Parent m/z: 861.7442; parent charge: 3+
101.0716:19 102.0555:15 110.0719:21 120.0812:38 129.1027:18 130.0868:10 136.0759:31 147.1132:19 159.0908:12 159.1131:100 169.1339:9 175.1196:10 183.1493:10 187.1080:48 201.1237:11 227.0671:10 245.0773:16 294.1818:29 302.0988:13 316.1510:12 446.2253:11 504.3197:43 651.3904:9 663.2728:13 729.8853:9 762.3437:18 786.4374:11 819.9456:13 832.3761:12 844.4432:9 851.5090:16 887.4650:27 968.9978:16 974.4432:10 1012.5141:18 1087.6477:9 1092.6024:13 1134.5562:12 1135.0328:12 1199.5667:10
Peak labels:
- immonium Q, 101.0716
- immonium E, 102.0555
- immonium H, 110.0719
- immonium F, 120.0812
- y1-18, 129.1027
- y1-17, 130.0868
- immonium Y, 136.0759
- y1, 147.1132
- a2, 159.1131
- b2, 187.1080
- internal SL, 201.1237
- internal ED-18, 227.0671
- internal ED, 245.0773
- y2, 294.1818
- b3, 316.1510
- y4, 504.3197
- y5, 651.3904
- y12^2+, 729.8853
- y13^2+, 786.4374
- y7, 851.5090
- y15^2+, 887.4650
- y16^2+, 968.9978
- y17^2+, 1012.5141
- y9, 1087.6477
- y19^2+, 1134.5562
Suggested sequence: SVEDESYSDINQEHVSLFPIFK, probability 99%
Elemental formula: C116H171N27O40
Calculated monoisotopic mass: 2582.2177 Da
Mass error: -2.7 ppm
Share of listed intensity explained: 76%
Cleavages seen: 13 of 21
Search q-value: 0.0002
Measured neutral mass: 2582.211 Da
Stretches of unproven order: S1-V2, D4-E5, S8-D9, N11-E13, H14-V15, S16-L17, P19-I20

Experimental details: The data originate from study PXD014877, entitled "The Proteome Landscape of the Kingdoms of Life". Sample conditions: organism: Gallus gallus; fraction: high-pH fraction 7. Enzyme used for proteolysis: trypsin. Peptides were fragmented with HCD and the spectra were recorded on Q Exactive.